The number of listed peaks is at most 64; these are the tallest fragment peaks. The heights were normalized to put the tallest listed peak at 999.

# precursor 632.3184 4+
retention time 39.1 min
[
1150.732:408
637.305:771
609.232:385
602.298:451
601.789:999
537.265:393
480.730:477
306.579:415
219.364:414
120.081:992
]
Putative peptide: HIHLSQEDLEALFGEGYELTPK (about even)
Neutral mass: 2525.244 Da
Interpreted peaks:
- 120.081: immonium F
- 480.730: b8^2+
- 537.265: b9^2+
- 601.789: b10^2+
- 637.305: b11^2+

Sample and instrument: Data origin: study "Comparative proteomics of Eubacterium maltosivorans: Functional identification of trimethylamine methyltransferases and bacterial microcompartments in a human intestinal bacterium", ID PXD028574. Source species: Eubacterium maltosivorans. The sample: material: cells; medium: basal medium with 2.5 g/L peptone and 2.5 g/L yeast extract; time: late exponential phase. The proteins underwent trypsin digestion. Peptides were fragmented with HCD and the spectra were recorded on Orbitrap Exploris 480.